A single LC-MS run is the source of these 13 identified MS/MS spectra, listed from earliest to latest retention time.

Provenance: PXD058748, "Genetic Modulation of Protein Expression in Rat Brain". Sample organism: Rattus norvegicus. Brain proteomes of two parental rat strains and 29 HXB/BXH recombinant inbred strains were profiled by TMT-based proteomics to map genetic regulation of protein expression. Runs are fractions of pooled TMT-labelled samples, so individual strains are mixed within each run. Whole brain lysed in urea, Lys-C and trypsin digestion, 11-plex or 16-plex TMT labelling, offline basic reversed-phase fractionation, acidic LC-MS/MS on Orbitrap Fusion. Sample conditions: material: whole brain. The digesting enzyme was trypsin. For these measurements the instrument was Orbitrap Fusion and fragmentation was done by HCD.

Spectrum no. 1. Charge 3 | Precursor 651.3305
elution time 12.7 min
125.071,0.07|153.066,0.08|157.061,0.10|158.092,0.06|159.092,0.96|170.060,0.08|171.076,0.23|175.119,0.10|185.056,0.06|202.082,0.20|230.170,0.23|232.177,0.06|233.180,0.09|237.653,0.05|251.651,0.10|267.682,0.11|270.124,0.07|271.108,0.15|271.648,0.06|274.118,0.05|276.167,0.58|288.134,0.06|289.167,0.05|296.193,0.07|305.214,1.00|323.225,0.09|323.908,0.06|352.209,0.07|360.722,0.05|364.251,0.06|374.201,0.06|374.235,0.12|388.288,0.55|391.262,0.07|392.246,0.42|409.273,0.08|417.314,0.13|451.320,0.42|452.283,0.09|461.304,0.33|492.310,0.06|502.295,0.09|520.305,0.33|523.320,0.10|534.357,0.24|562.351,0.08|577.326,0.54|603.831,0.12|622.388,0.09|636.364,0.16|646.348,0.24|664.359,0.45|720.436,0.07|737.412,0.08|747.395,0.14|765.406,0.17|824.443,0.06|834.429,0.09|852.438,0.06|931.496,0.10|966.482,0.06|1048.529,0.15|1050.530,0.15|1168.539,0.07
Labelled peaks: imm(W) (159.092), tag ion (305.214), a1 (364.251), b1 (392.246), y1 (451.320), a2 (492.310), b2-H2O (502.295), b2 (520.305), y2-CH4SO (534.357), b3 (577.326), a4 (636.364), b4-H2O (646.348), b4 (664.359), y3-CH4SO (720.436), a5 (737.412), b5-H2O (747.395), b5 (765.406), a6 (824.443), b6-H2O (834.429), b6 (852.438), b7 (966.482), b9 (1168.539)
Best match: (+304.21)-SQGSTSNSDWM(+15.99)K(+304.21) [0.90]
Backbone bonds with an ion: 9 of 11
Taxon: Rattus norvegicus
Observed mass: 1950.970 Da

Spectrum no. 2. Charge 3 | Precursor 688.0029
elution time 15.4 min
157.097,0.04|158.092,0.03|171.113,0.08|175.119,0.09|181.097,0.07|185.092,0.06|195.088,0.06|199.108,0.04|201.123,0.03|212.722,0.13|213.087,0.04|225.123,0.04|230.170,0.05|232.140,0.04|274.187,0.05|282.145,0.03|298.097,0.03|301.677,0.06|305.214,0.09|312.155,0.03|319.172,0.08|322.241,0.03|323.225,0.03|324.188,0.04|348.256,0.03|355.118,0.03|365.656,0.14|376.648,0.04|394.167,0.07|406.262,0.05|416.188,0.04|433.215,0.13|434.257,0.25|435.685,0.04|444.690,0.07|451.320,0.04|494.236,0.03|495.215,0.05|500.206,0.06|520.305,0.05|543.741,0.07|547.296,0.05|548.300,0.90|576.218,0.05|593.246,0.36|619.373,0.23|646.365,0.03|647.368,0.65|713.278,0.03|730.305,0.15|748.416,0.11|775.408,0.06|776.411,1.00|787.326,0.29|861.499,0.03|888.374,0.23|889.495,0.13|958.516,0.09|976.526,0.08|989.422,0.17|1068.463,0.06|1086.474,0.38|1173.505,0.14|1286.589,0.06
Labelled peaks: int. SP-CO (157.097), y1-NH3 (158.092), int. PT-CO (171.113), y1 (175.119), int. PT-H2O (181.097), int. SP (185.092), int. GH (195.088), int. PT (199.108), int. LS (201.123), y2 (232.140), int. HC(+57.02) (298.097), tag ion (305.214), y3 (319.172), int. GHC(+57.02) (355.118), y6^2 (365.656), y7^2 (394.167), a1 (406.262), y4-NH3 (416.188), y4 (433.215), b1 (434.257), y8-H2O^2 (435.685), y8^2 (444.690), int. PTTGH (494.236), y9^2 (495.215), a2 (520.305), y10^2 (543.741), b2 (548.300), y5-NH3 (576.218), y5 (593.246), a3 (619.373), b3 (647.368), y6-NH3 (713.278), y6 (730.305), a4 (748.416), b4 (776.411), y7 (787.326), a5 (861.499), y8 (888.374), b5 (889.495), b6-H2O (958.516), b6 (976.526), y9 (989.422), y10-H2O (1068.463), y10 (1086.474), y11 (1173.505), y12 (1286.589)
Best match: (+304.21)-ENVELSPTTGHC(+57.02)NSGR [0.99]
Backbone bonds with an ion: 15 of 15
Taxon: Rattus norvegicus
Observed mass: 2060.987 Da

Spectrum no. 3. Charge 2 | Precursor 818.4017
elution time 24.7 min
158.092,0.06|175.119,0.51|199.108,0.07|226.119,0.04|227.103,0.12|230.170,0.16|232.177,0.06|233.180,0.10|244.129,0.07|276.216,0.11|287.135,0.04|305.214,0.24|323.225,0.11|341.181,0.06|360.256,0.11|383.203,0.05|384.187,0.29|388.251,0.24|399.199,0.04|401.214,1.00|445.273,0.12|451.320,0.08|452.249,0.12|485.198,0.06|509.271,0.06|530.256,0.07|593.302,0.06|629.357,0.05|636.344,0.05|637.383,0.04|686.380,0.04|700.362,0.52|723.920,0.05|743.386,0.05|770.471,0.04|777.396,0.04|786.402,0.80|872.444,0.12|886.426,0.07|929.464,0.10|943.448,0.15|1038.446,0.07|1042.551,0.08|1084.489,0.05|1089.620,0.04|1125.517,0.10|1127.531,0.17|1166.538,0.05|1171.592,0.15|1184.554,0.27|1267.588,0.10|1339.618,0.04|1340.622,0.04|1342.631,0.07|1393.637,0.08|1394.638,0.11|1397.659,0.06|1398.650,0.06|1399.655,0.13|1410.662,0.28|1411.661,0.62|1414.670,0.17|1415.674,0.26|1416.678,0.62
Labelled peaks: y1-NH3 (158.092), y1 (175.119), y2-NH3 (287.135), tag ion (305.214), y3-H2O (383.203), y3-NH3 (384.187), y3 (401.214), b2-CH4SO (445.273), b1 (452.249), int. PSGGEG (485.198), b2 (509.271), y4 (530.256), b4-CH4SO (629.357), b5-CH4SO (686.380), y6 (700.362), precursor-CH4SO^2 (786.402), b7-CH4SO (872.444), y8 (886.426), b8-CH4SO (929.464), y9 (943.448), b9-CH4SO (1042.551), y11 (1127.531), y12-H2O (1166.538), b10-CH4SO (1171.592), y12 (1184.554)
Best match: (+304.21)-M(+15.99)GPSGGEGIEPER [0.99]
Backbone bonds with an ion: 8 of 12
Taxon: Rattus norvegicus
Observed mass: 1634.789 Da

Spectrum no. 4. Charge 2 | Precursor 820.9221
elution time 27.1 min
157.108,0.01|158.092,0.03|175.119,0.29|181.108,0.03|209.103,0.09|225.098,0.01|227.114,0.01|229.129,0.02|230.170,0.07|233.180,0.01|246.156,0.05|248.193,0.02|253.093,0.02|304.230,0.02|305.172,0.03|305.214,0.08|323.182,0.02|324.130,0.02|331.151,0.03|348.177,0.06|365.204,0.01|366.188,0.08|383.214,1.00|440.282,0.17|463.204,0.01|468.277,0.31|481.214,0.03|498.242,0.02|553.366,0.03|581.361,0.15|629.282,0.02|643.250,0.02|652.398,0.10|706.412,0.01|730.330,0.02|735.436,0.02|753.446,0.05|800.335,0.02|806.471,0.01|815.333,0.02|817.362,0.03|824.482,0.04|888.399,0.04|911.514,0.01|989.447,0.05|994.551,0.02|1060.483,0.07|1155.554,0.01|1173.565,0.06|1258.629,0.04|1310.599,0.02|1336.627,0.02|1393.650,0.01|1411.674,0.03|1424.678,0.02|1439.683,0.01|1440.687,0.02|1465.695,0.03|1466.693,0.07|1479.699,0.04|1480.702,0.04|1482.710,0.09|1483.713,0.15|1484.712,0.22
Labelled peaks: y1-H2O (157.108), y1-NH3 (158.092), y1 (175.119), int. HA-CO (181.108), int. HA (209.103), int. DH-CO (225.098), y2-NH3 (229.129), y2 (246.156), int. DH (253.093), tag ion (305.214), int. DHA (324.130), y3-H2O (365.204), y3-NH3 (366.188), y3 (383.214), a1 (440.282), b1 (468.277), y4-NH3 (481.214), y4 (498.242), a2 (553.366), b2 (581.361), y5 (629.282), b3 (652.398), y6 (730.330), b4-H2O (735.436), b4 (753.446), y7-NH3 (800.335), b5-H2O (806.471), y7 (817.362), b5 (824.482), y8 (888.399), b6 (911.514), y9 (989.447), b7-H2O (994.551), y10 (1060.483), y11-H2O (1155.554), y11 (1173.565), b9 (1258.629)
Best match: (+304.21)-YLATASTMDHAR [0.99]
Backbone bonds with an ion: 11 of 11
Taxon: Rattus norvegicus
Observed mass: 1639.830 Da

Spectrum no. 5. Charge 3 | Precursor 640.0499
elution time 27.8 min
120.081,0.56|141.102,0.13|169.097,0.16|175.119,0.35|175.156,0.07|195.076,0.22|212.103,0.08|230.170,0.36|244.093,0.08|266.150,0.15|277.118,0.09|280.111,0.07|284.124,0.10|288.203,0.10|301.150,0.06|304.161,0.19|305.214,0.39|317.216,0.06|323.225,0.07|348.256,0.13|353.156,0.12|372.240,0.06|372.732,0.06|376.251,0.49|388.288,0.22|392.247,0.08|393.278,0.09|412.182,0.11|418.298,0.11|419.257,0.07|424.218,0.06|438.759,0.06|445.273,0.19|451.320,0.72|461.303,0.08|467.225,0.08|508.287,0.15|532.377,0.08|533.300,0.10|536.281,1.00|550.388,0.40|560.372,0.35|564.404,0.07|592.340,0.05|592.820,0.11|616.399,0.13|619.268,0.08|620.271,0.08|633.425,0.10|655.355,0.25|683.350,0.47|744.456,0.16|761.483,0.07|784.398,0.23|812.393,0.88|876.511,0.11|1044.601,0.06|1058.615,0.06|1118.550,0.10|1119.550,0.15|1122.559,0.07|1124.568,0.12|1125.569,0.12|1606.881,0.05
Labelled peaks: tag ion (305.214), b1 (419.257), y1 (451.320), b6^2 (536.281), y2 (564.404), b7^2 (592.820)
Best match: (+304.21)-NRETHEIVALK(+304.21) [0.98]
Backbone bonds with an ion: 5 of 10
Taxon: Rattus norvegicus
Observed mass: 1917.128 Da

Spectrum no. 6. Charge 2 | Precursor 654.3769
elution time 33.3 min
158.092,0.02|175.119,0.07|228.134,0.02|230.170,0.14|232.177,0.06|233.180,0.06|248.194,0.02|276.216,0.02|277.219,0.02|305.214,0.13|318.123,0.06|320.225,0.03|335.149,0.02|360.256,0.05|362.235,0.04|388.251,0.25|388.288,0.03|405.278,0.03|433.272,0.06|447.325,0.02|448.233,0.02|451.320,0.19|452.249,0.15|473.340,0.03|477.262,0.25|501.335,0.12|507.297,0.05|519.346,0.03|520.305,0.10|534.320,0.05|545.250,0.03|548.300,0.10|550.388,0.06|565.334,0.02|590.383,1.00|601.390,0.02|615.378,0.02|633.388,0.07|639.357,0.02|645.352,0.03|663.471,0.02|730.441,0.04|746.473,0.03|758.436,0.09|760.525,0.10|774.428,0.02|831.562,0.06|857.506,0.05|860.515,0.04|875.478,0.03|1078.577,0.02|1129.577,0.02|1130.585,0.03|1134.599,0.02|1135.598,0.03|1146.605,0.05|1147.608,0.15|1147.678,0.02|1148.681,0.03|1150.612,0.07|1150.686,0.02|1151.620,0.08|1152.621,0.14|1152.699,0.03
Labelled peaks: y1-NH3 (158.092), y1 (175.119), tag ion (305.214), y2-NH3 (318.123), y2 (335.149), a1 (405.278), b1 (433.272), y3 (448.233), b2 (534.320), y4-NH3 (545.250), b3-H2O (615.378), b3 (633.388), b4 (746.473), y6 (774.428), b5 (860.515), y7 (875.478)
Best match: (+304.21)-QTVINIC(+57.02)R [0.90]
Backbone bonds with an ion: 7 of 7
Observed mass: 1306.739 Da

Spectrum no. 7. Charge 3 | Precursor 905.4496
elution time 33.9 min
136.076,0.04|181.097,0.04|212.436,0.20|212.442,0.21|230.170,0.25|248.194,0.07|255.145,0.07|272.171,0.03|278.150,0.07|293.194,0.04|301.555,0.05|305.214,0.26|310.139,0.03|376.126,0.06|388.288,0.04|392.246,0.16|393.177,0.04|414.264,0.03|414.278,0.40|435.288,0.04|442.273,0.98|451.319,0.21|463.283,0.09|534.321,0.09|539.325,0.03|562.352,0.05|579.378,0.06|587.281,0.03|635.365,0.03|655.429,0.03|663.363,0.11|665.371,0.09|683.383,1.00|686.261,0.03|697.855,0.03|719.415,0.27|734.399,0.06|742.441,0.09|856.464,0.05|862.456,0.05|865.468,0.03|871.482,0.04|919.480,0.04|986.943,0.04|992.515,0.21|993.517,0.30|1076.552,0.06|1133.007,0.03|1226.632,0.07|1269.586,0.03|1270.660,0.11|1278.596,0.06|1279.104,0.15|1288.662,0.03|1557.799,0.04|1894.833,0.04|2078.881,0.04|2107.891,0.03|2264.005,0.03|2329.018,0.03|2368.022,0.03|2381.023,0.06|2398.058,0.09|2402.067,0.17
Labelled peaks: imm(Y) (136.076), tag ion (305.214), b1 (392.246), a2 (435.288), y1 (451.319), b2 (463.283), b3 (534.321), y2-NH3 (562.352), y2 (579.378), a4 (635.365), b4 (663.363), b5 (734.399), y3 (742.441), b6 (862.456), y4 (871.482), b7 (919.480), b15^2 (986.943), b17 (2264.005)
Best match: (+304.21)-SAAEAQGMSREEYEEYQK(+304.21) [0.99]
Backbone bonds with an ion: 11 of 17
Taxon: Rattus norvegicus
Observed mass: 2713.327 Da

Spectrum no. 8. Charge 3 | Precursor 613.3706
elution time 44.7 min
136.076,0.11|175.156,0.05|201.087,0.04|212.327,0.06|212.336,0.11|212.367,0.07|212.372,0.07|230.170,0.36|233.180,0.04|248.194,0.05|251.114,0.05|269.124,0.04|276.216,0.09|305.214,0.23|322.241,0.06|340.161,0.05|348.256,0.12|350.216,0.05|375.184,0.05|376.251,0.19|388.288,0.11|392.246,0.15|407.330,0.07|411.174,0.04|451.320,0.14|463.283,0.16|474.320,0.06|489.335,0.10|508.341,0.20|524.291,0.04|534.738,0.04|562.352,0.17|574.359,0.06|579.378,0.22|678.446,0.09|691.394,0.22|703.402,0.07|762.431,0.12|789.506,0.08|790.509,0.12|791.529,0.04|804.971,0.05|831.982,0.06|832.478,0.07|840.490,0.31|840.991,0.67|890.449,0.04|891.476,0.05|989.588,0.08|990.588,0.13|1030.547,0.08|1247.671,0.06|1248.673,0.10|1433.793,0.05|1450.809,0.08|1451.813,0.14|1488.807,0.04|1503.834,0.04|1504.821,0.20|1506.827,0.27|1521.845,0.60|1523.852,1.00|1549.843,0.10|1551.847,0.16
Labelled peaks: tag ion (305.214), b1 (392.246), y1 (451.320), b2 (463.283), y6^2 (474.320), y2 (508.341), b7^2 (524.291), b3 (562.352), y8^2 (574.359), y3 (579.378), y4 (678.446), b4 (691.394), b5 (762.431), y5 (791.529), b6 (891.476), b7-NH3 (1030.547)
Best match: (+304.21)-SAVEAERLVAGK(+304.21) [0.99]
Backbone bonds with an ion: 11 of 11
Taxon: Rattus norvegicus
Observed mass: 1837.090 Da

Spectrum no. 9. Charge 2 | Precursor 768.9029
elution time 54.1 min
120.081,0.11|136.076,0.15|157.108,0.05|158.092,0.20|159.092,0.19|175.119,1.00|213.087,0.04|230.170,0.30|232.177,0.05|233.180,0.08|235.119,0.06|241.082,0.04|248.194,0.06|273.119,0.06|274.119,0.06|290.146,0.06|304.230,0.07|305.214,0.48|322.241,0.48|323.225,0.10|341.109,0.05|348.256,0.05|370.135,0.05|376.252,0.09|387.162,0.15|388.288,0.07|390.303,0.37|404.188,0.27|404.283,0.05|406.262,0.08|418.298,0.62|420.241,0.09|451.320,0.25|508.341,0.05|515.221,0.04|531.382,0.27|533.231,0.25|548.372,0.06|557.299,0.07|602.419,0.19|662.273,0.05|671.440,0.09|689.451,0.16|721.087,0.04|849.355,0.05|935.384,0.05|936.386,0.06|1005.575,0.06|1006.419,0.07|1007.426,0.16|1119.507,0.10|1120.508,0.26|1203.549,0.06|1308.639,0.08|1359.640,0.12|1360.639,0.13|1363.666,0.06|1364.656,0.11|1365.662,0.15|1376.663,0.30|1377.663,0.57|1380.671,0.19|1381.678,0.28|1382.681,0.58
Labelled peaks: y1-H2O (157.108), y1-NH3 (158.092), imm(W) (159.092), y1 (175.119), y2-NH3 (273.119), y2 (290.146), tag ion (305.214), y3-NH3 (387.162), a1 (390.303), y3 (404.188), b1 (418.298), y4-H2O (515.221), b2 (531.382), y4 (533.231), b3 (602.419), y5 (662.273), b4-H2O (671.440), b4 (689.451), y7 (935.384), y8 (1006.419), y9 (1119.507)
Best match: (+304.21)-ILASWEENDR [0.99]
Backbone bonds with an ion: 9 of 9
Taxon: Rattus norvegicus
Observed mass: 1535.791 Da

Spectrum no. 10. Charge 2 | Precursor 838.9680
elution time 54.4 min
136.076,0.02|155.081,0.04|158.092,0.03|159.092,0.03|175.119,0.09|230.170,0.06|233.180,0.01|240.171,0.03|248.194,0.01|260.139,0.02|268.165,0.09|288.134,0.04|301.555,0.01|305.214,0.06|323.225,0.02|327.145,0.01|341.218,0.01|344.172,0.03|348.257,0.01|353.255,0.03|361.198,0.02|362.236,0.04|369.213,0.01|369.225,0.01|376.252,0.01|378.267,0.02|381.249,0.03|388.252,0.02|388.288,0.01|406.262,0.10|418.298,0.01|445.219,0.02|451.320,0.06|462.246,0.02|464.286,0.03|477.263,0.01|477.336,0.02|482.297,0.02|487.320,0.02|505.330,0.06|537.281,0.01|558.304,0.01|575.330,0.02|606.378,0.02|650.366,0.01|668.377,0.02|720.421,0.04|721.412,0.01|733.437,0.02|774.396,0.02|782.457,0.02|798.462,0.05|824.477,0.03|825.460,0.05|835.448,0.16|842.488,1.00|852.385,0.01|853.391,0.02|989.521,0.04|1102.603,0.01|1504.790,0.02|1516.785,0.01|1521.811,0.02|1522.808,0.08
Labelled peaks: int. PG (155.081), y1-NH3 (158.092), imm(W) (159.092), y1 (175.119), int. TW-CO (260.139), int. PGI (268.165), int. TW (288.134), tag ion (305.214), y2-NH3 (344.172), y2 (361.198), a1 (378.267), int. PGII (381.249), b1 (406.262), y3-NH3 (445.219), y3 (462.246), a2 (477.336), int. PGIIT (482.297), b2-H2O (487.320), b2 (505.330), y4-NH3 (558.304), y4 (575.330), b3 (606.378), int. PGIITW (668.377), b4 (720.421), y7-H2O (824.477), y7-NH3 (825.460), b5 (835.448), y7 (842.488), b7 (989.521), b8 (1102.603)
Best match: (+304.21)-TVTNDPGIITWR [0.99]
Backbone bonds with an ion: 10 of 11
Taxon: Rattus norvegicus
Observed mass: 1675.921 Da

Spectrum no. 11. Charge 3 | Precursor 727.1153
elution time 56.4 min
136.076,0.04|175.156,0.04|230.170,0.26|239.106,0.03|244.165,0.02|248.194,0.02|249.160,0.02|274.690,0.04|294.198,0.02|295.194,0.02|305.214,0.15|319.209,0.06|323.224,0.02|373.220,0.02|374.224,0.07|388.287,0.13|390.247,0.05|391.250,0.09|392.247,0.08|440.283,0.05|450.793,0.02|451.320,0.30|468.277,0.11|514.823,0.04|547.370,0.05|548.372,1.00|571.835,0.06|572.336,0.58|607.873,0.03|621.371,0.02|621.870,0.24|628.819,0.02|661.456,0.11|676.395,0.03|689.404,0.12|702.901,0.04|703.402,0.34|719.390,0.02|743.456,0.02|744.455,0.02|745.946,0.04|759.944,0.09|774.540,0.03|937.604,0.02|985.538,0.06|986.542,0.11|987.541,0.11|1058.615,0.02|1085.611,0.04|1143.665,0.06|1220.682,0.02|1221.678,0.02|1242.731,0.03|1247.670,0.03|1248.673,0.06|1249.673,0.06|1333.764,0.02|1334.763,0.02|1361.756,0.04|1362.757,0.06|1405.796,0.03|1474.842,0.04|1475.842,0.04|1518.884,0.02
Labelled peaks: imm(Y) (136.076), y2^2 (274.690), tag ion (305.214), a1 (440.283), b2^2 (450.793), y1 (451.320), b1 (468.277), b3^2 (514.823), y2 (548.372), b4^2 (572.336), b5^2 (621.870), y3 (661.456), int. K(+304.21)QD (676.395), b6^2 (703.402), b7^2 (759.944), y4 (774.540), y5 (937.604), b4 (1143.665), b5 (1242.731), b6 (1405.796), b7 (1518.884)
Best match: (+304.21)-YK(+304.21)QDVYLLPK(+304.21) [0.99]
Backbone bonds with an ion: 9 of 9
Observed mass: 2178.324 Da

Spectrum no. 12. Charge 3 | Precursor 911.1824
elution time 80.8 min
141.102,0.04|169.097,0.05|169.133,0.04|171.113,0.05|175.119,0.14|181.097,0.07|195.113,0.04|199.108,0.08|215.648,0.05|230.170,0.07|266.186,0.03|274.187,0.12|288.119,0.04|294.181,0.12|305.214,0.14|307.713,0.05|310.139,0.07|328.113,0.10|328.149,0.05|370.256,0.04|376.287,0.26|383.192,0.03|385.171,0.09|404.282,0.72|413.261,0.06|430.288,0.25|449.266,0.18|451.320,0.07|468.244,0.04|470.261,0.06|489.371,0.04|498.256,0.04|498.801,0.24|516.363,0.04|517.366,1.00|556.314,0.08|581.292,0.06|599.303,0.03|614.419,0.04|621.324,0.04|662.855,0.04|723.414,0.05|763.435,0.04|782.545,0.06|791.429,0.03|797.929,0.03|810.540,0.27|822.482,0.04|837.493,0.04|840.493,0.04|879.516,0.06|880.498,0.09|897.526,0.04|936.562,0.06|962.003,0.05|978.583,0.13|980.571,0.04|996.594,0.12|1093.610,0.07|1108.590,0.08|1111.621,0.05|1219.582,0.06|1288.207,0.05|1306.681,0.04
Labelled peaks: int. PA-CO (141.102), int. PA (169.097), int. GL (171.113), y1 (175.119), int. PT-H2O (181.097), int. PP (195.113), int. PT (199.108), y3^2 (215.648), y2 (274.187), int. TEG (288.119), int. PPV (294.181), tag ion (305.214), int. PTE-H2O (310.139), int. PDD (328.113), int. PTE (328.149), a1 (376.287), int. DVPA (383.192), int. PTEG (385.171), b1 (404.282), y3-NH3 (413.261), y3 (430.288), y8^2 (449.266), int. PALAD (468.244), a2 (489.371), int. PTEGL (498.256), y9^2 (498.801), b2 (517.366), y10^2 (556.314), int. PVPTEG (581.292), int. PTEGLT (599.303), b3 (614.419), int. PPVPTE (621.324), a5 (782.545), y15^2 (797.929), b5 (810.540), y8-H2O (879.516), y8-NH3 (880.498), y8 (897.526), y9-H2O (978.583), y9 (996.594), y10-H2O (1093.610), y10 (1111.621), y12-NH3 (1306.681)
Best match: (+304.21)-VLPPVPTEGLTPDDVPALADRVR [0.99]
Backbone bonds with an ion: 11 of 22
Taxon: Rattus norvegicus
Observed mass: 2730.525 Da

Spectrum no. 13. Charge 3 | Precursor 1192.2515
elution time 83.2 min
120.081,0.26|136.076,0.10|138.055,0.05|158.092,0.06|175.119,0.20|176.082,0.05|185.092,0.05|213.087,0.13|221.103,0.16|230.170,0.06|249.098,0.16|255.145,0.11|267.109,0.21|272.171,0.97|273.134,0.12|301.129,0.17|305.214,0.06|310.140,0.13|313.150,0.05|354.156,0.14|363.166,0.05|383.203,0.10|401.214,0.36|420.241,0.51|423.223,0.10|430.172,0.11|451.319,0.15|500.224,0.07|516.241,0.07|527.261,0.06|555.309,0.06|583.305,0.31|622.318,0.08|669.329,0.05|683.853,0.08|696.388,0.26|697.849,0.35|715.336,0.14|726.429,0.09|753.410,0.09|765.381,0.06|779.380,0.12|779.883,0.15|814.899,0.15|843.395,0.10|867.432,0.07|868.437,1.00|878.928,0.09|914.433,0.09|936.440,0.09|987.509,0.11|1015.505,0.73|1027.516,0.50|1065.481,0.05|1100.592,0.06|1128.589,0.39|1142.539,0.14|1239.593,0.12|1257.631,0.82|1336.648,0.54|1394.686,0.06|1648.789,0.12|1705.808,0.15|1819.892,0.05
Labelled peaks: imm(F) (120.081), imm(Y) (136.076), y1-NH3 (158.092), y1 (175.119), int. PS (185.092), int. PD (213.087), int. EH-H2O (249.098), y2-NH3 (255.145), int. EH (267.109), y2 (272.171), int. HY-CO (273.134), int. HY (301.129), tag ion (305.214), int. PPD (310.140), int. PSQ (313.150), int. YAQ (363.166), y3-H2O (383.203), y3 (401.214), b1 (420.241), int. PPDL (423.223), int. EHY (430.172), int. HYAQ (500.224), y4 (516.241), int. FIEH (527.261), a2 (555.309), b2 (583.305), int. PPDLAQ (622.318), b3 (696.388), b9^2 (697.849), y6 (715.336), b4 (753.410), b10^2 (779.380), b10^2 iso1 (779.883), b11^2 (814.899), y7 (843.395), b5 (868.437), b12^2 (878.928), y8 (914.433), a6 (987.509), b6 (1015.505), y9 (1027.516), a7 (1100.592), b7 (1128.589), y10 (1142.539), y11 (1239.593), b8 (1257.631), y12 (1336.648), b9 (1394.686), y15 (1648.789), y16 (1705.808)
Best match: (+304.21)-DYLGDFIEHYAQLGPSQPPDLAQAQDEPR [0.99]
Backbone bonds with an ion: 25 of 28
Observed mass: 3573.733 Da